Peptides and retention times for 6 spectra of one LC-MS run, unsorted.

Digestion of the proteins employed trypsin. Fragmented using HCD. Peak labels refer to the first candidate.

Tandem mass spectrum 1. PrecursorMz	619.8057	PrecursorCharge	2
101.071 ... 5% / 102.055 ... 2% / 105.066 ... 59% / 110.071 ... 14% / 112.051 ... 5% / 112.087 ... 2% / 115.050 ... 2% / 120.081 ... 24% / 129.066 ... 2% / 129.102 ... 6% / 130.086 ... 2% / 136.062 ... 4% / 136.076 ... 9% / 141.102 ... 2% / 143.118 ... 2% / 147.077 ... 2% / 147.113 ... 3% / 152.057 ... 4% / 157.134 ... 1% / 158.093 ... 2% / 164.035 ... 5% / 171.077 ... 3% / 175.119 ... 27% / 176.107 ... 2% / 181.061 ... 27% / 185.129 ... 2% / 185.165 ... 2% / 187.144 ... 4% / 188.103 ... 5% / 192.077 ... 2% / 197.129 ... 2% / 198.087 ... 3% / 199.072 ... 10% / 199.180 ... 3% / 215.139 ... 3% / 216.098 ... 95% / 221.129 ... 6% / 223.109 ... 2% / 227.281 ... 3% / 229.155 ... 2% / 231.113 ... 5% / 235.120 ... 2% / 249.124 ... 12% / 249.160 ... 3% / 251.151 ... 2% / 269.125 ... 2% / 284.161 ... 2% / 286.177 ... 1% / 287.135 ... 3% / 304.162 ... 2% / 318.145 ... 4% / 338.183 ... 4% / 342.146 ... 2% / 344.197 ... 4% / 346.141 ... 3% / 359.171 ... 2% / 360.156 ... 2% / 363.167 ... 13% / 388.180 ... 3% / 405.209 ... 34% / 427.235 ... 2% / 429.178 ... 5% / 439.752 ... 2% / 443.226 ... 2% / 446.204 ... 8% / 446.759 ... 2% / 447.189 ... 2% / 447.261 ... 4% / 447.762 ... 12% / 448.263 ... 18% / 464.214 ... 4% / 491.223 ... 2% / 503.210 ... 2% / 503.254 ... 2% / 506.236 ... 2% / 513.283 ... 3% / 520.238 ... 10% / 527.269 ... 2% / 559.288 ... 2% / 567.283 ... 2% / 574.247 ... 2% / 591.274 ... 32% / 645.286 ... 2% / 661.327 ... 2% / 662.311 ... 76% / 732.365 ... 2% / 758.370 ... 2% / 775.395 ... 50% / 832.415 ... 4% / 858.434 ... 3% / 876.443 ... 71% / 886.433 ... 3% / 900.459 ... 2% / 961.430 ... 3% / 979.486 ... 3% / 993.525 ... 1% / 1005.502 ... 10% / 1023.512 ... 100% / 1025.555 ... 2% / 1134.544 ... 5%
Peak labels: 101.07 (imm Q) | 102.06 (imm E) | 112.09 (imm R-NH3) | 120.08 (imm F) | 157.13 (internal LA-CO) | 158.09 (y1-NH3) | 175.12 (y1) | 185.13 (internal LA) | 187.14 (internal TL-CO) | 188.10 (a2) | 197.13 (internal TL-H2O) | 198.09 (b2-H2O) | 199.07 (b2-NH3) | 215.14 (internal TL) | 216.10 (b2) | 221.13 (internal FT-CO) | 231.11 (internal FT-H2O) | 249.12 (internal FT) | 286.18 (internal TLA) | 287.14 (y2-NH3) | 304.16 (y2) | 346.14 (b3-NH3) | 363.17 (b3) | 388.18 (y3-NH3) | 405.21 (y3) | 446.20 (b4-H2O) | 447.19 (b4-NH3) | 464.21 (b4) | 503.21 (y4-NH3) | 503.25 (y9-H2O++) | 520.24 (y4) | 559.29 (b5-H2O) | 567.28 (y10-H2O++) | 574.25 (y5-NH3) | 591.27 (y5) | 645.29 (y6-NH3) | 662.31 (y6) | 758.37 (y7-NH3) | 775.40 (y7) | 858.43 (y8-H2O) | 876.44 (y8) | 1005.50 (y9-H2O) | 1023.51 (y9) | 1134.54 (y10-NH3)
Rank 1: SQFTLAADTER (0.99)
RT: 24.1 min

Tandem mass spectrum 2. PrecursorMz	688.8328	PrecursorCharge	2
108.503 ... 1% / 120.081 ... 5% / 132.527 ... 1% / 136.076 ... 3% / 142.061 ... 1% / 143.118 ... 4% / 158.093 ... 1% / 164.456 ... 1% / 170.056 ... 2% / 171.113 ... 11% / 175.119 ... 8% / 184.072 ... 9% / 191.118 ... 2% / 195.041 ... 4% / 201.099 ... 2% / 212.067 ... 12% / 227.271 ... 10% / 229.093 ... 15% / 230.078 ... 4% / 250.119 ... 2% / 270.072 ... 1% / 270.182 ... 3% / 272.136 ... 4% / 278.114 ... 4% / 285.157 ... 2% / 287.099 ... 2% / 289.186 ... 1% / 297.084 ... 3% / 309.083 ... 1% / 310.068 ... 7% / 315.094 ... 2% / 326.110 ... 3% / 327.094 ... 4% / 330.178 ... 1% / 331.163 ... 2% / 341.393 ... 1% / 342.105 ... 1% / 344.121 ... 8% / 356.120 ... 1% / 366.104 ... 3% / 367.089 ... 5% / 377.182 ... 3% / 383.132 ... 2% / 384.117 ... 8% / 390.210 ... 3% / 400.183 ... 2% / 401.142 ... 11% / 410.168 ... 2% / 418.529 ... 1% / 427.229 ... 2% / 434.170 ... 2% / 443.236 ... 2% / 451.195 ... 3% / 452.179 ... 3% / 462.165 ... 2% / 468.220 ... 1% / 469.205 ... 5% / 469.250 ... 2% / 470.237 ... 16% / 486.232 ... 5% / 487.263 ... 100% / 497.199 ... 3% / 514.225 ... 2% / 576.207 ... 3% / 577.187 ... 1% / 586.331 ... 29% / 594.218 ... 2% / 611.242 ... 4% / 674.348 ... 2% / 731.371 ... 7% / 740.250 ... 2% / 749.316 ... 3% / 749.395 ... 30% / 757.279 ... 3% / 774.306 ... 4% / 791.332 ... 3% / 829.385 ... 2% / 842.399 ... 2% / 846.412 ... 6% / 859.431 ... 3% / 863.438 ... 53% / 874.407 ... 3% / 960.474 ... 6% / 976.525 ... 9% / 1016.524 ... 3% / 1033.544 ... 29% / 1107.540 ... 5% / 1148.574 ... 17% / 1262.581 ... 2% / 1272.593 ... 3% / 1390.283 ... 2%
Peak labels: 136.08 (imm Y) | 143.12 (internal GL-CO) | 158.09 (y1-NH3) | 171.11 (internal GL) | 175.12 (y1) | 201.10 (a2) | 212.07 (b2-NH3) | 229.09 (b2) | 230.08 (internal ND) | 250.12 (internal NY-CO) | 272.14 (y2-NH3) | 278.11 (internal NY) | 285.16 (internal GLN) | 287.10 (internal NDG) | 326.11 (b3-H2O) | 327.09 (b3-NH3) | 344.12 (b3) | 377.18 (internal NYV) | 383.13 (b4-H2O) | 384.12 (b4-NH3) | 390.21 (y3) | 400.18 (internal NDGL) | 401.14 (b4) | 469.25 (y4-H2O) | 470.24 (y4-NH3) | 486.23 (a5) | 487.26 (y4) | 497.20 (b5-NH3) | 514.23 (b5) | 586.33 (y5) | 611.24 (b6-NH3) | 749.40 (y6) | 774.31 (b7-NH3) | 791.33 (b7) | 846.41 (y7-NH3) | 863.44 (y7) | 976.53 (y8) | 1016.52 (y9-NH3) | 1033.54 (y9) | 1148.57 (y10)
Rank 1: NNDGLNYVPTNR (0.99)
RT: 22.3 min

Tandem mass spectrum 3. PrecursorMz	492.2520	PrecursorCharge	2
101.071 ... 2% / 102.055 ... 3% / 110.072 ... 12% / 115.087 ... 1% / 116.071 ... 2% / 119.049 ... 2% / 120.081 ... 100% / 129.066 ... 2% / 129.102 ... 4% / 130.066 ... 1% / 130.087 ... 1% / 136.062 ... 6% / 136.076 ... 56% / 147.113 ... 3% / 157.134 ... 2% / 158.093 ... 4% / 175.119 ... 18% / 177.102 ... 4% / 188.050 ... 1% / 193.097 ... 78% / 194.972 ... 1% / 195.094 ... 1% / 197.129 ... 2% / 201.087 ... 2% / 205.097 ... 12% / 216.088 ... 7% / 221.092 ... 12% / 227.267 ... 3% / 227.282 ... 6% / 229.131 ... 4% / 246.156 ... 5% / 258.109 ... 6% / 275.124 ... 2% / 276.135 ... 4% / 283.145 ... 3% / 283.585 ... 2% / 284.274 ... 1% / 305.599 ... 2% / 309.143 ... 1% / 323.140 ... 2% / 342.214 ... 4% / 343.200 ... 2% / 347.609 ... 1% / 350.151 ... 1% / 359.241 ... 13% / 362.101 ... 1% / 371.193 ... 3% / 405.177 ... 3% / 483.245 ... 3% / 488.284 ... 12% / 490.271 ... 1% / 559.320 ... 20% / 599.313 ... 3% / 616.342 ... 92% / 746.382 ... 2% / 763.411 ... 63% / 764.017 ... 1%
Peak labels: 101.07 (internal GA-CO) | 102.06 (imm E) | 120.08 (imm F) | 129.07 (internal GA) | 136.08 (imm Y) | 158.09 (y1-NH3) | 175.12 (y1) | 177.10 (internal FG-CO) | 193.10 (a2) | 201.09 (internal AE) | 205.10 (internal FG) | 221.09 (b2) | 229.13 (y2-NH3) | 246.16 (y2) | 258.11 (internal GAE) | 276.14 (internal FGA) | 342.21 (y3-NH3) | 350.15 (b3-H2O) | 359.24 (y3) | 371.19 (internal GAEL) | 405.18 (internal FGAE) | 483.25 (p-H2O++) | 488.28 (y4) | 559.32 (y5) | 599.31 (y6-NH3) | 616.34 (y6) | 746.38 (y7-NH3) | 763.41 (y7)
Rank 1: GYFGAELAR (0.99)
RT: 29.2 min

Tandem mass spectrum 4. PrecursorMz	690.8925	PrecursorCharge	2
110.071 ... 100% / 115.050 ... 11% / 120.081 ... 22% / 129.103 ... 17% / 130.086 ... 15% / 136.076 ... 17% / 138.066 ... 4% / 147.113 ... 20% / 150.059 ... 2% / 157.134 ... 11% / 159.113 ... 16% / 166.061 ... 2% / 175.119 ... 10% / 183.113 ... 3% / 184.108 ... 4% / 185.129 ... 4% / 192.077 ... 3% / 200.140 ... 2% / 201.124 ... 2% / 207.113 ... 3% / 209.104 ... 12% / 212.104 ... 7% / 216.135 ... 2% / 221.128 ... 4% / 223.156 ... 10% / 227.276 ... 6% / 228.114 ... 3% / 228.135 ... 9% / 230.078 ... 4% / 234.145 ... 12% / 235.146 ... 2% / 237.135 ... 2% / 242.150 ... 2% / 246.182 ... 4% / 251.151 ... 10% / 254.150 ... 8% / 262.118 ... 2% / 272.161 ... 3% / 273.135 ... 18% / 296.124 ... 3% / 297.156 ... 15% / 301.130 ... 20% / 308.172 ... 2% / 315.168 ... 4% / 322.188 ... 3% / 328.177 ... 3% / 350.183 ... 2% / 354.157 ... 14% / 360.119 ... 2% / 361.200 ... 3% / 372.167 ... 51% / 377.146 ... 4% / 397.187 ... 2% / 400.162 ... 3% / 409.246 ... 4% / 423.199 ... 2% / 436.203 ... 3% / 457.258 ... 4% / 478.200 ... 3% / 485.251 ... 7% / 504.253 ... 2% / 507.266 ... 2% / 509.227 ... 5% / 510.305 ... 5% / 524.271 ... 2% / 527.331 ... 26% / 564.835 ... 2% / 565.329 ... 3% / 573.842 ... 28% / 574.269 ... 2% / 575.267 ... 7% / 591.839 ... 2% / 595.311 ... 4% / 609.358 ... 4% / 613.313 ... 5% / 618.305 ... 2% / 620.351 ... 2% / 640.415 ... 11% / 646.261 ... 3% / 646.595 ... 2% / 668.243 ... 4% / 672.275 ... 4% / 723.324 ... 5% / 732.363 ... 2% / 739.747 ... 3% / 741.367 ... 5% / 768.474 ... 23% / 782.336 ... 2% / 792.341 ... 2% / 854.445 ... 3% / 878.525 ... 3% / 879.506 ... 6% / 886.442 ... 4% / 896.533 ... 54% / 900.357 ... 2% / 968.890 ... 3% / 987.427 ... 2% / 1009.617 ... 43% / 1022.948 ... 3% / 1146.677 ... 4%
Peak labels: 110.07 (imm H) | 136.08 (imm Y) | 157.13 (internal AI-CO) | 175.12 (y1) | 185.13 (internal AI) | 207.11 (a2) | 209.10 (internal AH) | 223.16 (internal HL-CO) | 242.15 (internal LQ) | 251.15 (internal HL) | 322.19 (internal AHL) | 354.16 (b3-H2O) | 372.17 (b3) | 457.26 (a4) | 485.25 (b4) | 507.27 (internal HLQQ) | 510.31 (y5-NH3) | 527.33 (y5) | 565.33 (y10-NH3++) | 573.84 (y10++) | 609.36 (y11++) | 613.31 (b5) | 640.42 (y6) | 741.37 (b6) | 768.47 (y7) | 854.45 (b7) | 879.51 (y8-NH3) | 896.53 (y8) | 1009.62 (y9) | 1146.68 (y10)
Rank 1: YAHLQQIPAAIR (0.99)
RT: 26.2 min

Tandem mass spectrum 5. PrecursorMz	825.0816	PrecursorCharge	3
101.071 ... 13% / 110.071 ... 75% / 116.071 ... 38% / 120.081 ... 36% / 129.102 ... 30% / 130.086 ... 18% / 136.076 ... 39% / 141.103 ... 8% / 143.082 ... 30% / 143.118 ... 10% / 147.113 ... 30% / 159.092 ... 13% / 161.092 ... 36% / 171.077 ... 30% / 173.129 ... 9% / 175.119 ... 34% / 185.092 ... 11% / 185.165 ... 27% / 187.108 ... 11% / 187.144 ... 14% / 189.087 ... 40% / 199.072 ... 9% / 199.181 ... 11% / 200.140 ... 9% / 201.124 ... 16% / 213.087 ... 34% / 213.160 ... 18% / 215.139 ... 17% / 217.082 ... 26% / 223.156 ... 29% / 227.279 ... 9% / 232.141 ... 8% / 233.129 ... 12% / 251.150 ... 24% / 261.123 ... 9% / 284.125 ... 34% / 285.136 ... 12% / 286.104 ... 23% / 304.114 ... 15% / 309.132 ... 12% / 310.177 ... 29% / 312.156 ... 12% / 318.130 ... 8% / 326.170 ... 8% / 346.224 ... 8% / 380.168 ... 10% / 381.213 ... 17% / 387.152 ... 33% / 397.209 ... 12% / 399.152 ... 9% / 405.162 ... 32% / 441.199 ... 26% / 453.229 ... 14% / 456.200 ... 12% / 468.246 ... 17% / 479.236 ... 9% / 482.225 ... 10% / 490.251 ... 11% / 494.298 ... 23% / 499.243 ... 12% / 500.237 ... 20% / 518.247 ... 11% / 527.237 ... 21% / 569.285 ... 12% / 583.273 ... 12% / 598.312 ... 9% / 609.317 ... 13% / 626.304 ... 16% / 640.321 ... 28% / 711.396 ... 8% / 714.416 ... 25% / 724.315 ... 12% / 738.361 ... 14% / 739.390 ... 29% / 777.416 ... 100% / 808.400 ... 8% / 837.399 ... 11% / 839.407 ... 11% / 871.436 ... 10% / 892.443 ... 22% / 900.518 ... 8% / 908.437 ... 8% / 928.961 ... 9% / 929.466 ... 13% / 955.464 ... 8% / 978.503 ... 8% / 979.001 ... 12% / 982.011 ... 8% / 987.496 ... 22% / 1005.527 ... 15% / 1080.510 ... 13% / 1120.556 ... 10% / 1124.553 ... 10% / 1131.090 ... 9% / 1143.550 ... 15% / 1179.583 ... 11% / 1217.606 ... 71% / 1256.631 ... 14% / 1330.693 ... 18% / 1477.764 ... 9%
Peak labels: 110.07 (imm H) | 120.08 (imm F) | 129.10 (y1-H2O) | 130.09 (y1-NH3) | 136.08 (imm Y) | 147.11 (y1) | 161.09 (a2) | 171.08 (b2-H2O) | 185.09 (internal PD-CO) | 185.17 (internal LV-CO) | 187.14 (internal TL-CO) | 189.09 (b2) | 199.07 (internal TD-H2O) | 213.09 (internal PD) | 213.16 (internal LV) | 215.14 (internal TL) | 217.08 (internal TD) | 284.13 (internal DPA) | 285.14 (internal HF) | 286.10 (b3-H2O) | 304.11 (b3) | 309.13 (internal GNH) | 310.18 (y2) | 318.13 (internal TDT) | 326.17 (internal LPD) | 380.17 (internal AGNH) | 381.21 (y3) | 387.15 (b4-H2O) | 397.21 (internal IDPA) | 399.15 (internal DPAD) | 405.16 (b4) | 441.20 (internal PDID) | 456.20 (internal GNHF) | 468.25 (internal PADLA) | 490.25 (a5) | 494.30 (y4) | 500.24 (b5-H2O) | 518.25 (b5) | 739.39 (y13++) | 777.42 (y7) | 892.44 (y8) | 928.96 (y17++) | 929.47 (y17++ isotope) | 978.50 (y18++) | 979.00 (y18++ isotope) | 1005.53 (y9) | 1120.56 (y10) | 1143.55 (b11) | 1217.61 (y11) | 1256.63 (b12) | 1330.69 (y12) | 1477.76 (y13)
Rank 1: STDTLVAGNHFLPDIDPADLAYK (0.99)
RT: 67.5 min

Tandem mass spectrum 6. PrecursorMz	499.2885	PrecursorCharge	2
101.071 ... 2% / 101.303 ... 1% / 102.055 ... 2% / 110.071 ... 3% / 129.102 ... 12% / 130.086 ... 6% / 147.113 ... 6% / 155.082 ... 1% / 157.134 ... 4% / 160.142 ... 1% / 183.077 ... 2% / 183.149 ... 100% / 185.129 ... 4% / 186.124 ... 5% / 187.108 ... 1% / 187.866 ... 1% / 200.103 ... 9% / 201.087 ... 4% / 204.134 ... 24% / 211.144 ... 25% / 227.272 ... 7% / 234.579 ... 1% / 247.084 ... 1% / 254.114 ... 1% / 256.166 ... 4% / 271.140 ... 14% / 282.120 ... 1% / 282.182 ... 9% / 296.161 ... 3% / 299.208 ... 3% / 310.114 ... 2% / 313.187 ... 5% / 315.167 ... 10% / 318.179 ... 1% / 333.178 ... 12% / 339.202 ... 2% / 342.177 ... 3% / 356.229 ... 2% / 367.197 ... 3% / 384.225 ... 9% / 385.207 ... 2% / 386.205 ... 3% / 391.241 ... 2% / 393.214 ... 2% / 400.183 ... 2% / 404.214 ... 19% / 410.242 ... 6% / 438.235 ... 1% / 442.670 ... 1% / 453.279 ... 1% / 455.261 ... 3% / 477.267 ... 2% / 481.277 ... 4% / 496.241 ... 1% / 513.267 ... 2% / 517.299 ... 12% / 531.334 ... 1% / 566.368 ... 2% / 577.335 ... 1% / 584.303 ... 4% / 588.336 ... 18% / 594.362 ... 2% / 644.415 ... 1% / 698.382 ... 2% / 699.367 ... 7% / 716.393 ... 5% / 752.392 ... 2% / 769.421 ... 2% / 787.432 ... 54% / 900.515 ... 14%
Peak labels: 101.07 (imm Q) | 102.06 (imm E) | 129.10 (y1-H2O) | 130.09 (y1-NH3) | 147.11 (y1) | 157.13 (internal IA-CO) | 183.08 (internal AE-H2O) | 183.15 (a2) | 185.13 (internal IA) | 186.12 (y2-H2O) | 187.11 (y2-NH3) | 200.10 (internal AQ) | 201.09 (internal AE) | 204.13 (y2) | 211.14 (b2) | 256.17 (internal ALA) | 271.14 (internal AQA) | 282.18 (b3) | 313.19 (internal IAQ) | 315.17 (y3-H2O) | 333.18 (y3) | 384.23 (internal IAQA) | 385.21 (internal ALAE) | 386.21 (y4-H2O) | 393.21 (b4-NH3) | 404.21 (y4) | 410.24 (b4) | 453.28 (a5) | 481.28 (b5) | 517.30 (y5) | 566.37 (a6) | 577.34 (b6-NH3) | 588.34 (y6) | 594.36 (b6) | 698.38 (y7-H2O) | 699.37 (y7-NH3) | 716.39 (y7) | 769.42 (y8-H2O) | 787.43 (y8) | 900.52 (y9)
Rank 1: PIAQALAEGK (0.99)
RT: 16.9 min